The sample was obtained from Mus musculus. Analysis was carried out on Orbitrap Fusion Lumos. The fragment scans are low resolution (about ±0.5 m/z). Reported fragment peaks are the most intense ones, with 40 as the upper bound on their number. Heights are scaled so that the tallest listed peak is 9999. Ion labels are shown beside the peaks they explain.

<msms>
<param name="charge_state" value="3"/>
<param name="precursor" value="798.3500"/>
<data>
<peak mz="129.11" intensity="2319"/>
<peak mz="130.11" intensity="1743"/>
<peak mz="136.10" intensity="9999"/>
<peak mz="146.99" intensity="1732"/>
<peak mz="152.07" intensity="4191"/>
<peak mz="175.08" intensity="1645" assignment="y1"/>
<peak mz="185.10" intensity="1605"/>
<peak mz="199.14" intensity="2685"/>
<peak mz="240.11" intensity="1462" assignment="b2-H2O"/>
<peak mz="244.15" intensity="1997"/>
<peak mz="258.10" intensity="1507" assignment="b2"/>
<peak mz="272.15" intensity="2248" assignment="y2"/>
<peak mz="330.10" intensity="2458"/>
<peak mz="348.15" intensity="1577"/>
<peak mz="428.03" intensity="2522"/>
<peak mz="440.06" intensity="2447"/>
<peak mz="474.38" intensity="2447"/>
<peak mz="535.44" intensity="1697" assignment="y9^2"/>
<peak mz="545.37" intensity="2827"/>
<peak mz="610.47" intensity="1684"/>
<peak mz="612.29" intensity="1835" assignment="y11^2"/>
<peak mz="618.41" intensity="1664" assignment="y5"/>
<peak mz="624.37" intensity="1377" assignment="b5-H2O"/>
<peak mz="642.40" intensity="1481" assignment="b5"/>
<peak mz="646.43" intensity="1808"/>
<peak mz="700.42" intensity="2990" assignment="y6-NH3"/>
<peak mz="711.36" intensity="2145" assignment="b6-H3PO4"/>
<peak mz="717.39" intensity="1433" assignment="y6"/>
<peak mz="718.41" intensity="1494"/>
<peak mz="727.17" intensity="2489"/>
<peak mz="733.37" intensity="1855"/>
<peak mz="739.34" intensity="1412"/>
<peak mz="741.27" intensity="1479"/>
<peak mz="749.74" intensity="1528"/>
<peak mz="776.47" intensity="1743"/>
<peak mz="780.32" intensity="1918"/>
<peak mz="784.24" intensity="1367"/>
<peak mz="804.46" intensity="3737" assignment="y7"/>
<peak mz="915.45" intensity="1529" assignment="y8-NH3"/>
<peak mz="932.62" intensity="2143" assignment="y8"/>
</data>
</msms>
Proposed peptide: EQDLRS(ph)PPS(ph)PGHQSVQAFPR
ID confidence: confident
Chemical formula: C96H151N31O37P2; Theoretical neutral mass: 2392.0362 Da; Bond coverage: 10 of 19; Protein: Serine/threonine-protein kinase LMTK1 (Aatk, Q80YE4); Residues: 1027-1046; Measured neutral mass: 2392.028 Da; Order not shown by the fragments: E1-Q2, D3-R5, S6-S9, P10-G11, Q16-F18